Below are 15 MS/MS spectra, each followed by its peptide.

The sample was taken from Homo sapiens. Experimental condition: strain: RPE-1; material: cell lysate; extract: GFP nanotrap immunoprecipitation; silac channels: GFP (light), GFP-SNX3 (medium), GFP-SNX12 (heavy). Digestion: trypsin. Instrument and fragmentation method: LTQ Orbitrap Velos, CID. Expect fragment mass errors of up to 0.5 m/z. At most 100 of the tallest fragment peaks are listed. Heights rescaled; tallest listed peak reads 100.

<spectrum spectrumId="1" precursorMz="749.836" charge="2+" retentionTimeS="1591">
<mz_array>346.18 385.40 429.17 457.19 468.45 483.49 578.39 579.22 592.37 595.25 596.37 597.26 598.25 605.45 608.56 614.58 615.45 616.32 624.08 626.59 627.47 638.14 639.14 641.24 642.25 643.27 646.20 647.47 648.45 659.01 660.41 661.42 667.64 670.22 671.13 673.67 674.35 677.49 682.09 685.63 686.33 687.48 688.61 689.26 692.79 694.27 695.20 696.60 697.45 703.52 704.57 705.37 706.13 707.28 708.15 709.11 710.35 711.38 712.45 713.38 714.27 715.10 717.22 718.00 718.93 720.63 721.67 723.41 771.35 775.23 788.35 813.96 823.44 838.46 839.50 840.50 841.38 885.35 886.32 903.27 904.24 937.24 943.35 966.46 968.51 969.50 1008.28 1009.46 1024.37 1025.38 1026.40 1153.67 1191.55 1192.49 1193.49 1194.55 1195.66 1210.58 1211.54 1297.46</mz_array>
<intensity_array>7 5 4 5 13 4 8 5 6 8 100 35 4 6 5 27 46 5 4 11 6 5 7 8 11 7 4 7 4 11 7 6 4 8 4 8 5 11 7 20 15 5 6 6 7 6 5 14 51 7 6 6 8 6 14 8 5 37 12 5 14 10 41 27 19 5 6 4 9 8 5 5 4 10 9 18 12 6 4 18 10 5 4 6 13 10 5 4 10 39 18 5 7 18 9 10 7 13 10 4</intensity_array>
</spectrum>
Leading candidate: GAC[+57.0215]GQGQEDPNSLR[+10.0083] [0.99]
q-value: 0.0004 | Taxon: Homo sapiens | Order not shown by the fragments: G1-C3, P10-N11, S12-R14
Identified fragments:
346.18  b4+
385.40  y3+
457.19  b5-NH3+
578.39  y5-H2O+
596.37  y5+
597.26  y5+ iso1
641.24  b7-H2O+
642.25  b7-NH3+
711.38  y6+
712.45  y6+ iso1
771.35  b8-NH3+
788.35  b8+
823.44  y7-NH3+
840.50  y7+
841.38  y7+ iso1
885.35  b9-H2O+
903.27  b9+
904.24  b9+ iso1
968.51  y8+
1025.38  y9+
1026.40  y9+ iso1
1210.58  y11+
1211.54  y11+ iso1
1297.46  b13-NH3+

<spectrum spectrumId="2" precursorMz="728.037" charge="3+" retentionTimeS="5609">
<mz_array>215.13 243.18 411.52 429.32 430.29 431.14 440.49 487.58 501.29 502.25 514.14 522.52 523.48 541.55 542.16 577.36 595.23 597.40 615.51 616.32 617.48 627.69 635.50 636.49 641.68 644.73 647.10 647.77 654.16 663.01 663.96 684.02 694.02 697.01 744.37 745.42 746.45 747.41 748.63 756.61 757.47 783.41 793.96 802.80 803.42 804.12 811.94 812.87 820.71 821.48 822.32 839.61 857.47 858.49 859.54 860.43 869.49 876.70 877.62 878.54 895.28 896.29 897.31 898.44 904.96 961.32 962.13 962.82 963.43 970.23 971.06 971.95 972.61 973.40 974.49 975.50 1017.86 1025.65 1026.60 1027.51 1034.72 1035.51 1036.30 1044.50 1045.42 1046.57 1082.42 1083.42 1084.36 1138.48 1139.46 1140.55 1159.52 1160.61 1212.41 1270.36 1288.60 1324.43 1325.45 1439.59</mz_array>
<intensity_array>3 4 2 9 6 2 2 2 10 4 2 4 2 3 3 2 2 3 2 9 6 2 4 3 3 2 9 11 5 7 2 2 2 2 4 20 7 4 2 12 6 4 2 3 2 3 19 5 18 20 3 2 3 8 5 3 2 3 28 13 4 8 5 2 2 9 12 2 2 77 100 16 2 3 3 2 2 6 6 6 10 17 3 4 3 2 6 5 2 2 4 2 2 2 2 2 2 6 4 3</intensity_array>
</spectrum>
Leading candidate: IEWLESHQDADIEDFK[+4.0251]AK[+4.0251] [0.99]
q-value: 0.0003 | Taxon: Homo sapiens | Order not shown by the fragments: S6-Q8, A10-D11, F15-K18
Identified fragments:
215.13  a2+
243.18  b2+
429.32  b3+
501.29  y4+
502.25  y4+ iso1
542.16  b4+
616.32  y5+
745.42  y6+
746.45  y6+ iso1
756.61  y13++
811.94  y14-H2O++
820.71  y14++
858.49  y7+
859.54  y7+ iso1
877.62  y15++
970.23  y16++
1034.72  y17++
1044.50  y9+
1045.42  y9+ iso1
1138.48  b9+
1159.52  y10+
1160.61  y10+ iso1

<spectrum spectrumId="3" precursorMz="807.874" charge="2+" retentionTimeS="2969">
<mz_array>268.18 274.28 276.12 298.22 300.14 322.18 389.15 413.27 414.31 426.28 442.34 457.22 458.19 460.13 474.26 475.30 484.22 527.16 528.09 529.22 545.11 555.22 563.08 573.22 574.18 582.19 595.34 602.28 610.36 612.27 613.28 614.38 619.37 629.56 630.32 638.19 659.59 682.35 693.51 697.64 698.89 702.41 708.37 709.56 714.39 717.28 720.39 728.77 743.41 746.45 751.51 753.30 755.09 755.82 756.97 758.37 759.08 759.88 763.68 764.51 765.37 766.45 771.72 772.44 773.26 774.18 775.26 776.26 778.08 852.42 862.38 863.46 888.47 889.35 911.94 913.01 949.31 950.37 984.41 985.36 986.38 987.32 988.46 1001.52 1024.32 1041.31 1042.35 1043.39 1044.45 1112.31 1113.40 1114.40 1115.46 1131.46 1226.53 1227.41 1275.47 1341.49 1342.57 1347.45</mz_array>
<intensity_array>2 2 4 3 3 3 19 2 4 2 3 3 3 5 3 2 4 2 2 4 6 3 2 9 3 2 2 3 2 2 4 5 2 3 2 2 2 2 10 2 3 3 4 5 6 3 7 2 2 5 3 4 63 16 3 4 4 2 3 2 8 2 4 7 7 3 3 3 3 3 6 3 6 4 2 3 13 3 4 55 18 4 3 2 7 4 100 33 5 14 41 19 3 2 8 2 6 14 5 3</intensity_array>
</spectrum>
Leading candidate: LC[+57.0215]DLAGPSSTESESR[+6.0201] [0.99]
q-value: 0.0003 | Taxon: Homo sapiens | Order not shown by the fragments: L1-C2, S12-E13, S14-R15
Identified fragments:
268.18  y2+
389.15  b3+
474.26  a4+
555.22  b5-H2O+
573.22  b5+
574.18  b5+ iso1
602.28  a6+
612.27  b6-H2O+
613.28  y5+
714.39  y6+
888.47  y8+
889.35  y8+ iso1
984.41  b10-H2O+
985.36  y9+
986.38  y9+ iso1
1042.35  y10+
1043.39  y10+ iso1
1113.40  y11+
1114.40  y11+ iso1
1131.46  b11+
1226.53  y12+
1227.41  y12+ iso1
1341.49  y13+
1342.57  y13+ iso1
1347.45  b13+

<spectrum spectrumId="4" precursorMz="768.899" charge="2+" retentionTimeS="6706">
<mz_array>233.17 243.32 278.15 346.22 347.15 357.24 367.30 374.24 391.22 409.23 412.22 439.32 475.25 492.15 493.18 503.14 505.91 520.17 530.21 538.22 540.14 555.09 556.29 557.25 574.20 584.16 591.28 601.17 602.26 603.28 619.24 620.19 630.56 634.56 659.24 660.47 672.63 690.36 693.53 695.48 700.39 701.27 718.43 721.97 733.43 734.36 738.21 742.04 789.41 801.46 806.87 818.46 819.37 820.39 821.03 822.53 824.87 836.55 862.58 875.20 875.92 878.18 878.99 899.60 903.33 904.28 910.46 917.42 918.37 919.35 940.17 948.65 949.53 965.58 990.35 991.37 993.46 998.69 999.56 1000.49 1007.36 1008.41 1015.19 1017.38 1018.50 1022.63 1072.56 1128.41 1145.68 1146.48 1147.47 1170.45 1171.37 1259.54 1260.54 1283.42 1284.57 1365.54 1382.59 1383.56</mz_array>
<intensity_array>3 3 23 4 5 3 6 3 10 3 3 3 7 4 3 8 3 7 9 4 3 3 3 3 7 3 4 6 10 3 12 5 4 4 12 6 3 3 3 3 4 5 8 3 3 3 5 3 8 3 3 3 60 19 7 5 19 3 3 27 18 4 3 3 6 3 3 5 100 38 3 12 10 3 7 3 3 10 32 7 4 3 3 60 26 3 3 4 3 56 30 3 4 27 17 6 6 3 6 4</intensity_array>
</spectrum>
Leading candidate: YNIEVVC[+57.0215]EYIVK[+8.0142] [0.99]
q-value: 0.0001 | Order not shown by the fragments: Y1-N2
Identified fragments:
278.15  b2+
367.30  y3+
391.22  b3+
492.15  a4+
503.14  b4-NH3+
520.17  b4+
530.21  y4+
591.28  a5+
601.17  b5-H2O+
602.26  b5-NH3+
603.28  b5-NH3+ iso1
619.24  b5+
620.19  b5+ iso1
659.24  y5+
701.27  b6-NH3+
819.37  y6+
820.39  y6+ iso1
918.37  y7+
919.35  y7+ iso1
990.35  b8-NH3+
991.37  b8-NH3+ iso1
1007.36  b8+
1008.41  b8+ iso1
1017.38  y8+
1018.50  y8+ iso1
1128.41  y9-H2O+
1146.48  y9+
1147.47  y9+ iso1
1170.45  b9+
1259.54  y10+
1260.54  y10+ iso1
1283.42  b10+
1284.57  b10+ iso1
1365.54  b11-NH3+
1382.59  b11+
1383.56  b11+ iso1

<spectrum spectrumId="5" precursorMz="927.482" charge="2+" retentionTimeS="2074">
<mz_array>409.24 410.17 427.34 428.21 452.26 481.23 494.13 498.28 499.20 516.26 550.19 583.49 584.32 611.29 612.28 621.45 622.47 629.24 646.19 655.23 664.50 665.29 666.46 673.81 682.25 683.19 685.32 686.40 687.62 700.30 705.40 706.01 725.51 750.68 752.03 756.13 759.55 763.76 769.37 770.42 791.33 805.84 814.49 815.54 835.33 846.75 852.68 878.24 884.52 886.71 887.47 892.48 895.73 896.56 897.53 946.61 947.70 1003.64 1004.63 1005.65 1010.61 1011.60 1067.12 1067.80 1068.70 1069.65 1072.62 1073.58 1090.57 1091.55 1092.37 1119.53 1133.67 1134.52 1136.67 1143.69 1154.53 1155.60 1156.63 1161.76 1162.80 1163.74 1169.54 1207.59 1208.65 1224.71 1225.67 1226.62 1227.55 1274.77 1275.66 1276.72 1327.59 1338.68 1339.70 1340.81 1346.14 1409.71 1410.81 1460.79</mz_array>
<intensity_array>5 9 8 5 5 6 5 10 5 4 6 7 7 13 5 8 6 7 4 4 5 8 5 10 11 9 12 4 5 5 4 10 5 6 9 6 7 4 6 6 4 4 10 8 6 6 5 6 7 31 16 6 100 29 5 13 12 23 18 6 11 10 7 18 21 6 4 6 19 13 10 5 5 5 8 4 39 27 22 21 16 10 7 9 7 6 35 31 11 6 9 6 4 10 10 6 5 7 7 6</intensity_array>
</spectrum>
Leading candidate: SGQGDALASGPVETGPM[+15.9949]K[+4.0251]K[+4.0251] [0.99]
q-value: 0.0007 | Taxon: Homo sapiens | Order not shown by the fragments: S1-D5, P11-V12, T14-G15, P16-K19
Identified fragments:
498.28  b6-H2O+
516.26  b6+
611.29  b7-H2O+
629.24  b7+
682.25  b8-H2O+
685.32  y6+
686.40  y6+ iso1
700.30  b8+
769.37  b9-H2O+
770.42  b9-NH3+
814.49  y7+
1010.61  y9+
1067.80  y10+
1136.67  y11-H2O+
1154.53  y11+
1155.60  y11+ iso1
1169.54  b13+
1207.59  y12-H2O+
1225.67  y12+
1226.62  y12+ iso1
1327.59  b15+
1338.68  y13+
1339.70  y13+ iso1
1409.71  y14+
1410.81  y14+ iso1

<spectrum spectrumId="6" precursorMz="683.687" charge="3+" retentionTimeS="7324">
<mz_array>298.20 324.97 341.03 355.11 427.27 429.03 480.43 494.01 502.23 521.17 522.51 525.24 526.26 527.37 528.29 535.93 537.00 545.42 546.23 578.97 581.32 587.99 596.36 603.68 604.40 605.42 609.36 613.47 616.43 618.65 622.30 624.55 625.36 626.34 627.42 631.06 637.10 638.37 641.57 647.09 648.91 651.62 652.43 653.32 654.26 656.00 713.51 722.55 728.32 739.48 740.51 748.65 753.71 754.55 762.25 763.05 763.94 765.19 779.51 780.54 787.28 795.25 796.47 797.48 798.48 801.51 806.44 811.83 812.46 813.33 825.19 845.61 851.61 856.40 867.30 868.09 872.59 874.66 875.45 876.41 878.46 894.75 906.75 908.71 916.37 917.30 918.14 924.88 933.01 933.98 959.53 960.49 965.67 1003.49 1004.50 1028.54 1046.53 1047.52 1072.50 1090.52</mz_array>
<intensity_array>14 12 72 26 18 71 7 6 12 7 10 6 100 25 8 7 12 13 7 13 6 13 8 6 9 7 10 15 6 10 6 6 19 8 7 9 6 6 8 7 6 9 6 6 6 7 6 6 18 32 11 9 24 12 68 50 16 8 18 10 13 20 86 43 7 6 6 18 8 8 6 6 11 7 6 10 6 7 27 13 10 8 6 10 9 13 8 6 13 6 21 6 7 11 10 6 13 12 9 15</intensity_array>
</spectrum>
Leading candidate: SELK[+8.0142]DFFQSYGNVVELR[+10.0083] [0.99]
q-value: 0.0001 | Taxon: Homo sapiens | Order not shown by the fragments: S1-E2, L3-D5
Identified fragments:
298.20  y2+
427.27  y3+
480.43  y8++
502.23  b8++
526.26  y4+
527.37  y4+ iso1
581.32  b5+
587.99  y10++
625.36  y5+
626.34  y5+ iso1
656.00  b11++
728.32  b6+
739.48  y6+
740.51  y6+ iso1
762.25  b13++
796.47  y7+
797.48  y7+ iso1
811.83  b14++
875.45  b7+
917.30  y15++
933.01  b16++
959.53  y8+
960.49  y8+ iso1
1003.49  b8+
1028.54  y9-H2O+
1046.53  y9+
1072.50  b9-H2O+
1090.52  b9+

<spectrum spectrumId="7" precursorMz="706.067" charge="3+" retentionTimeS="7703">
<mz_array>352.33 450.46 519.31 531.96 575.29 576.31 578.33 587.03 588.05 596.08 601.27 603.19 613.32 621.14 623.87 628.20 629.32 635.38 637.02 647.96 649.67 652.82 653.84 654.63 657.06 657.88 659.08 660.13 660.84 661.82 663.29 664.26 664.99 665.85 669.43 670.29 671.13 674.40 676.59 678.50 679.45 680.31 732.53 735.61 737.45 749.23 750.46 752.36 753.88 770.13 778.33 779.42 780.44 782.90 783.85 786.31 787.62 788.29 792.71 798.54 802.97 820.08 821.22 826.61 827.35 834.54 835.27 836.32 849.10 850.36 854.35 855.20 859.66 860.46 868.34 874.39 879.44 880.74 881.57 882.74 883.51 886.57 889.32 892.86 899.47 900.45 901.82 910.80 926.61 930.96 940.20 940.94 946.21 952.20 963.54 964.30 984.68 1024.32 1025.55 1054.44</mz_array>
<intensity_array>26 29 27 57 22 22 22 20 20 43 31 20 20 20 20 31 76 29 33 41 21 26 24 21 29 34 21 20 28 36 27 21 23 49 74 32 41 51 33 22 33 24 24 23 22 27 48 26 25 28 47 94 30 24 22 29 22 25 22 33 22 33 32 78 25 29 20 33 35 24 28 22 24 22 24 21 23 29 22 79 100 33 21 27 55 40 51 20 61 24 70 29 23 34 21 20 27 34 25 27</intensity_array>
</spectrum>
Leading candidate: R[+6.0201]PVVEQALYQFSNLLNSK[+4.0251] [0.99]
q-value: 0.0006 | Taxon: Homo sapiens | Order not shown by the fragments: R1-V3, V4-A7, S12-N13, S17-K18
Identified fragments:
352.33  y3+
450.46  b8++
531.96  b9++
578.33  y5+
596.08  b10++
665.85  y11++
669.43  b11++
770.13  b13++
779.42  y7+
780.44  y7+ iso1
786.31  b7+
826.61  b14++
879.44  y15++
899.47  b8+
900.45  b8+ iso1
926.61  y8+
940.20  b16++
1054.44  y9+

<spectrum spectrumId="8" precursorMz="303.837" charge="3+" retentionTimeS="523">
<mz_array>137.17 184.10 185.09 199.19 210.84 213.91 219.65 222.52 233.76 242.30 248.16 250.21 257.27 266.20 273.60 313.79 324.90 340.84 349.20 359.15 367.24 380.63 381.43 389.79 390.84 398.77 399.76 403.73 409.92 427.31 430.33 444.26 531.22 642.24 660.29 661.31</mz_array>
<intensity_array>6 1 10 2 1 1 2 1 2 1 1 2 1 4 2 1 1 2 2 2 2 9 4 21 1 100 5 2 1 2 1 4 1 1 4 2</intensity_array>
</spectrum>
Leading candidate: LK[+8.0142]ESC[+57.0215]VR[+10.0083] [0.99]
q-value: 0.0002 | Taxon: Homo sapiens | Order not shown by the fragments: E3-S4, C5-V6
Identified fragments:
185.09  y1+
233.76  b4++
250.21  b2+
389.79  y6-H2O++
398.77  y6++
444.26  y3+
660.29  y5+
661.31  y5+ iso1

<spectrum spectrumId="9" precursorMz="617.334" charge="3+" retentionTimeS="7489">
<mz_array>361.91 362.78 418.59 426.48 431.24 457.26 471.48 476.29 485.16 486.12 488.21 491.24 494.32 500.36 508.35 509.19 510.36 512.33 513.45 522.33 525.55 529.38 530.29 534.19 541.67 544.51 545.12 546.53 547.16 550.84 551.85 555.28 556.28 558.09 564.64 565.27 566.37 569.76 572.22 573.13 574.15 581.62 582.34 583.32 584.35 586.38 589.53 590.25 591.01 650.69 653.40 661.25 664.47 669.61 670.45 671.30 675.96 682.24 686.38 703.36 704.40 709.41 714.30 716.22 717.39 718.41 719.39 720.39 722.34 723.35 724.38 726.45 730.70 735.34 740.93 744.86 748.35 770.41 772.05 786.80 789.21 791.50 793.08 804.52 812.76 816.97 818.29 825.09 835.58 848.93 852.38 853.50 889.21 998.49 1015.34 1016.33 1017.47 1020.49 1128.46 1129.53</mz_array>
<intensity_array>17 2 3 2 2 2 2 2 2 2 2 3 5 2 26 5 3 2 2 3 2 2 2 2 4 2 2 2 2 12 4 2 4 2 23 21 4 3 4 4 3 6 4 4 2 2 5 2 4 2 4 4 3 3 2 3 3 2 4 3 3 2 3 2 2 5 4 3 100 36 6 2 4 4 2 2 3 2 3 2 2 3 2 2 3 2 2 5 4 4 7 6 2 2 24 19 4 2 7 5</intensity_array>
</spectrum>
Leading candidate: LHLFPDEYIPEDILK[+8.0142] [0.99]
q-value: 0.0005 | Taxon: Homo sapiens | Order not shown by the fragments: L1-E7, P10-K15
Identified fragments:
361.91  y6++ or b6++
508.35  b8++
565.27  b9++
590.25  b5-H2O+
722.34  y6+
852.38  b7+
998.49  y8+
1015.34  b8+
1016.33  b8+ iso1
1128.46  b9+
1129.53  b9+ iso1

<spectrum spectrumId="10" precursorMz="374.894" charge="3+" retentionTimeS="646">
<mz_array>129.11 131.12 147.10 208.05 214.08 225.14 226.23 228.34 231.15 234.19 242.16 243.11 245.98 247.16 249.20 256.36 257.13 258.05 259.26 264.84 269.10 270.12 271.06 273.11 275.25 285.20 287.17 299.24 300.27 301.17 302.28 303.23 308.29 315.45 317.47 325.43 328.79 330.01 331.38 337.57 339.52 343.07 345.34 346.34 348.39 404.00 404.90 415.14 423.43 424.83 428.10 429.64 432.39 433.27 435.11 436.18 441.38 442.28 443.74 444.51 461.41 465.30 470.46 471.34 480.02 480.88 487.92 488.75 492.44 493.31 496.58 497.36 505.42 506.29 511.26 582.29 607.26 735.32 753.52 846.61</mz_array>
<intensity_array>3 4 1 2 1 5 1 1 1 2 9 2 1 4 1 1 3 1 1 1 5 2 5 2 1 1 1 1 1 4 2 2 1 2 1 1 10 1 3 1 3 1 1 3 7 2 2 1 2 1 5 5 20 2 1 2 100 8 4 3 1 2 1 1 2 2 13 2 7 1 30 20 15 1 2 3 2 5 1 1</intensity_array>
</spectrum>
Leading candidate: LQGEIAHVKK [0.90]
Order not shown by the fragments: G3-E4, A6-K10
Identified fragments:
225.14  b2-NH3+
242.16  b2+
257.13  y2-H2O+
348.39  y6++
428.10  b4+
432.39  y8-H2O++
441.38  y8++
496.58  y9-H2O++ or y9-NH3++
505.42  y9++
582.29  y5+

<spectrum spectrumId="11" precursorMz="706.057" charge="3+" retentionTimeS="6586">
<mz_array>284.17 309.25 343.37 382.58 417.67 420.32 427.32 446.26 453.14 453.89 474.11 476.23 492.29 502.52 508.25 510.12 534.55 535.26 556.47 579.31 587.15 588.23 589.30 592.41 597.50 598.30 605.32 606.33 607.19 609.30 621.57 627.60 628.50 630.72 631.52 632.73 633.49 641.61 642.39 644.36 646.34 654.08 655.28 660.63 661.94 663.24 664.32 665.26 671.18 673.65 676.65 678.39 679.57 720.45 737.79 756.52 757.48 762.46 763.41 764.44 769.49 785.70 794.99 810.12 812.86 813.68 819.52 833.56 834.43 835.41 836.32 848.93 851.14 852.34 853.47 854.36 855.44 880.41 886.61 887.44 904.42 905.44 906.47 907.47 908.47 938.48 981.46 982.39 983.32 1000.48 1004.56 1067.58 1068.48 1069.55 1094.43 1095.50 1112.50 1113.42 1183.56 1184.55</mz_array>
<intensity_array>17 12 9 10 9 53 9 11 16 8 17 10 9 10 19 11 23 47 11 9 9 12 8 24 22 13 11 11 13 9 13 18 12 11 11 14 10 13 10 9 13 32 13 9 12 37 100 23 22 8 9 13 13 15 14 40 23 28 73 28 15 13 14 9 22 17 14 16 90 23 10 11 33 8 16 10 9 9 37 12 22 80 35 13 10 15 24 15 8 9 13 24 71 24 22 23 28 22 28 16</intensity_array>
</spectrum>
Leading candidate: ESQFLK[+8.0142]EELVAAVEDVR[+10.0083]K[+8.0142] [0.99]
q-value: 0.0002 | Taxon: Homo sapiens | Order not shown by the fragments: S2-Q3, K6-L9, V16-K18
Identified fragments:
420.32  y3+
474.11  b4-H2O+
535.26  y4+
588.23  b5-NH3+
605.32  b5+
606.33  b10++
646.34  y5-H2O+
663.24  y17+++
664.32  y5+
665.26  y5+ iso1
756.52  y13++
763.41  y6+
764.44  y6+ iso1
812.86  y14++
834.43  y7+
835.41  y7+ iso1
848.93  b15++
886.61  y15++
905.44  y8+
906.47  y8+ iso1
981.46  b8-H2O+ or b17++
1004.56  y9+
1112.50  b9+
1113.42  b9+ iso1

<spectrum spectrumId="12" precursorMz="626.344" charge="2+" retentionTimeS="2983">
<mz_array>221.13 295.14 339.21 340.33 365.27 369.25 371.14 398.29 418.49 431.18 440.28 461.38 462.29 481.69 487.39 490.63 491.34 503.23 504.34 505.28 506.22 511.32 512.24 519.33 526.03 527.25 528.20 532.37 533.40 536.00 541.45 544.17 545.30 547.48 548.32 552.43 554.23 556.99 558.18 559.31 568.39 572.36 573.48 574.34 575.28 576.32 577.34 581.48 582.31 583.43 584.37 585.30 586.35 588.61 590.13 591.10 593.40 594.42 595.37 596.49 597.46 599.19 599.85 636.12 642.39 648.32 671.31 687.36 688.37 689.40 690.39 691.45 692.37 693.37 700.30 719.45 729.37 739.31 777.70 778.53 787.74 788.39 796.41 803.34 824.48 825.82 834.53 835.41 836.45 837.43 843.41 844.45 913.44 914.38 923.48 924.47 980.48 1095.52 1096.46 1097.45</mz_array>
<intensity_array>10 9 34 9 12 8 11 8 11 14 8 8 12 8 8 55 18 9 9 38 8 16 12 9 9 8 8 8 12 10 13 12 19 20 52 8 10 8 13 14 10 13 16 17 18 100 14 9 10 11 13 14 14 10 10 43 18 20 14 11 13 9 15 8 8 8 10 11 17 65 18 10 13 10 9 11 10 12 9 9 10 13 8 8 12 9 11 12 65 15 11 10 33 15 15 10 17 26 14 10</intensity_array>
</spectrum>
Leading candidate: GVDGSFLAR[+10.0083]PSK[+8.0142] [0.99]
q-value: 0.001 | Taxon: Homo sapiens | Order not shown by the fragments: G1-V2, P10-K12
Identified fragments:
339.21  y3+
481.69  y9-H2O++
490.63  y9++
505.28  y4+
506.22  y4+ iso1
548.32  y10++
559.31  y5-NH3+
576.32  y5+
577.34  y5+ iso1
689.40  y6+
690.39  y6+ iso1
729.37  b8-H2O+
836.45  y7+
837.43  y7+ iso1
913.44  b9+
914.38  b9+ iso1
923.48  y8+
924.47  y8+ iso1
980.48  y9+
1095.52  y10+
1096.46  y10+ iso1

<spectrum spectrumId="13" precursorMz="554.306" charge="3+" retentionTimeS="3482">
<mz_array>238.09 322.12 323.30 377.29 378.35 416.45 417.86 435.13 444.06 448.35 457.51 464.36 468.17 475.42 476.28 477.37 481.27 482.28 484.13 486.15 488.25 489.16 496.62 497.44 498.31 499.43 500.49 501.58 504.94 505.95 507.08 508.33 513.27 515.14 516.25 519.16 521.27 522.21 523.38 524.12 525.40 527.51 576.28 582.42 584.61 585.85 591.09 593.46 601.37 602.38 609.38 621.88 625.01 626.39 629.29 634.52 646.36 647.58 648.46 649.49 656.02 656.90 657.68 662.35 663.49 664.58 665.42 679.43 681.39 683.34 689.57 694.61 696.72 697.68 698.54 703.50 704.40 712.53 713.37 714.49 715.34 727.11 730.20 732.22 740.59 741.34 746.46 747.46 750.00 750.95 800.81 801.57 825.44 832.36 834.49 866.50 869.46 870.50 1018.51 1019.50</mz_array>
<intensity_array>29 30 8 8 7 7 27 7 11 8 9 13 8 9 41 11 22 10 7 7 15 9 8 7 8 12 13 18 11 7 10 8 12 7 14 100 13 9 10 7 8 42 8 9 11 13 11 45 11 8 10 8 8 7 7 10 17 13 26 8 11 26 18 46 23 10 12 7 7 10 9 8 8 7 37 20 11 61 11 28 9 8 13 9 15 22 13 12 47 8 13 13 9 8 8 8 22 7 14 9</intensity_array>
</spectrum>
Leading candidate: R[+6.0201]ALEWLGADR[+6.0201]NEGR[+6.0201] [0.99]
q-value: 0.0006 | Taxon: Homo sapiens | Order not shown by the fragments: L3-E4, L6-G7, A8-D9, N11-E12, G13-R14
Identified fragments:
238.09  y2+
476.28  b4+
477.37  b4+ iso1
481.27  y4+
500.49  y9++ or y13+++
591.09  b10++
593.46  y10++
626.39  y5-NH3+
662.35  b5+
663.49  b5+ iso1
712.53  b12++
714.49  y12++
750.00  y13++
832.36  b7+
1018.51  b9+
1019.50  b9+ iso1

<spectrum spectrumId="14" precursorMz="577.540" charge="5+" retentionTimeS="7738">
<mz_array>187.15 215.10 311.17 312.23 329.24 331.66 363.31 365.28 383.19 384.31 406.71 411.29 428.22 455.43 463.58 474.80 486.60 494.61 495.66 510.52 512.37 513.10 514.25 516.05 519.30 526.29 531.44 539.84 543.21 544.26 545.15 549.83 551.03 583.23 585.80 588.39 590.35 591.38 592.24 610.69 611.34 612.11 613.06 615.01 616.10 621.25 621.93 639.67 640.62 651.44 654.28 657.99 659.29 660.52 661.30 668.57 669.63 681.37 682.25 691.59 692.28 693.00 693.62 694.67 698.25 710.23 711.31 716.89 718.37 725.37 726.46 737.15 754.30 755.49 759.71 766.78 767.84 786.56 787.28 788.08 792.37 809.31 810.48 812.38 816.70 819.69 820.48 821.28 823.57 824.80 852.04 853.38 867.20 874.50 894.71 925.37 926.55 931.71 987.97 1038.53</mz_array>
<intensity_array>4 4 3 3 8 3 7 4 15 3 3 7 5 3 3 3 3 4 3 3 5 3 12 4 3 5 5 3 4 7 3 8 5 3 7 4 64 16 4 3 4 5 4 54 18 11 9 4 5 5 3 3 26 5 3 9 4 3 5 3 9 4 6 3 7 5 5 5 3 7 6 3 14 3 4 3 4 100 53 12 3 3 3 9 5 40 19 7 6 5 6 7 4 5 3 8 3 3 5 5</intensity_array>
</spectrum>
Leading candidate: VNDVVPWVLDVILNK[+4.0251]HIISPNPHVR[+6.0201] [0.99]
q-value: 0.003 | Taxon: Homo sapiens | Order not shown by the fragments: V1-V4, L9-H16, P20-N21, P22-R25
Identified fragments:
428.22  b4+
514.25  y4+
659.29  y17+++
692.28  y18+++
725.37  y6+
754.30  y19+++
786.56  y20+++
810.48  b7+
812.38  y7+
819.69  y21+++
925.37  y8+
926.55  y8+ iso1
1038.53  y9+

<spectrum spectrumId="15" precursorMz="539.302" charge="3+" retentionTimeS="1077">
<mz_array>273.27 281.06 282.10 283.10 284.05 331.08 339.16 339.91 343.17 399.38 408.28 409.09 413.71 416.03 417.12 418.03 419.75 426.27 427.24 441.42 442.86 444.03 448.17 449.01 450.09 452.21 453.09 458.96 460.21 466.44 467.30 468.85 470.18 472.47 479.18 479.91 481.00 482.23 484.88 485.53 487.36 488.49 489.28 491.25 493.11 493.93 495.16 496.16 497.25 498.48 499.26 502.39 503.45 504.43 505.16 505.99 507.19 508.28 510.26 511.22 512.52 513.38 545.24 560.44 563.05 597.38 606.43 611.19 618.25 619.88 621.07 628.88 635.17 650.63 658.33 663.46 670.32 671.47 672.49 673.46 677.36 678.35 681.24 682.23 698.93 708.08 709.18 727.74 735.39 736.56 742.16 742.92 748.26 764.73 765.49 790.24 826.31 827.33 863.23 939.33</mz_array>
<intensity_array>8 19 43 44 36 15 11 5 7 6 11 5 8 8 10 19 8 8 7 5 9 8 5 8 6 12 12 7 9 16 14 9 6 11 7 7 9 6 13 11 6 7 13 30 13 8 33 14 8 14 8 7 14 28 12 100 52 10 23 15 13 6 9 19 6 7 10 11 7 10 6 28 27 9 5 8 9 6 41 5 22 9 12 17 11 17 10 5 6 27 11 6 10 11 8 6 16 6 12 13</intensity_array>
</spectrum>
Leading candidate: SGGASHSELIHNLR[+6.0201]K[+4.0251] [0.99]
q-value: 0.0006 | Taxon: Homo sapiens | Order not shown by the fragments: S1-G2, S7-E8, H11-N12, L13-K15
Identified fragments:
273.27  b4+
426.27  y3+
452.21  y7++
479.18  b6-H2O+
560.44  y9++
628.88  y10++
672.49  y11++
677.36  y5+
678.35  y5+ iso1
708.08  y12++
736.56  y13++
826.31  b9+
827.33  b9+ iso1
939.33  b10+